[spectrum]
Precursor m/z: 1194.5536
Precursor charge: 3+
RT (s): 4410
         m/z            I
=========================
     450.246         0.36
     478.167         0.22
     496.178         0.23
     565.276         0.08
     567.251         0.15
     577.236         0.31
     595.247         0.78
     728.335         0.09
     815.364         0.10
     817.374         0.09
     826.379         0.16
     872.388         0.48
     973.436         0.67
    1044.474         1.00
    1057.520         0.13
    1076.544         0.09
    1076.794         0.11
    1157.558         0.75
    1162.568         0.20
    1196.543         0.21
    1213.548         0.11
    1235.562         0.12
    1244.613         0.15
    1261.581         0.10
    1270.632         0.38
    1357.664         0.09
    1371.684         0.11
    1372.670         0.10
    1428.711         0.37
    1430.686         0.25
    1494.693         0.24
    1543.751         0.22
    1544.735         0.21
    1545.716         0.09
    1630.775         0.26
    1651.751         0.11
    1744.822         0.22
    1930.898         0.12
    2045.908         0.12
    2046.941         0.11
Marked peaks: 450.25 = y4, 565.28 = y5, 728.34 = y6, 815.36 = y7, 872.39 = y8, 973.44 = y9, 1044.47 = y10, 1157.56 = y11, 1270.63 = y12, 1371.68 = y13, 1428.71 = y14, 1543.75 = y15, 1630.78 = y16, 1744.82 = y17, 1930.90 = y18, 2045.91 = y19, 496.18 = b5, 595.25 = b6, 1235.56 = b12, 1651.75 = b16, 826.38 = b16++, 478.17 = b5-H2O, 577.24 = b6-H2O, 817.37 = b16-H2O++, 567.25 = a6
Ranking: {"EGGHDVPSNKDVTSLDWNSDGTLLATGSYDGFAR": 0.99}
Monoisotopic mass: 3580.6342 Da; Matched intensity: 77%; Bonds covered: 19 of 33; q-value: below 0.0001; Protein: F-box-like/WD repeat-containing protein TBL1X (Tbl1x, Q9QXE7); Species: Mus musculus; Residues the ladder does not order: E1-D5, P7-V12, T13-L15, G31-R34

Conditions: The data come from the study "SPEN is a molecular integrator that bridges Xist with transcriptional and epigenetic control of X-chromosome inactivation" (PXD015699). Species of origin: Mus musculus. Nuclear extracts from 50 million cells, sonication and Benzonase digestion, overnight GFP-trap magnetic agarose immunoprecipitation, five washes. The sample: material: nuclear extract; extract: GFP-trap immunoprecipitate. Protein digestion was performed with trypsin. MS instrument: Q Exactive HF-X | fragmentation: HCD.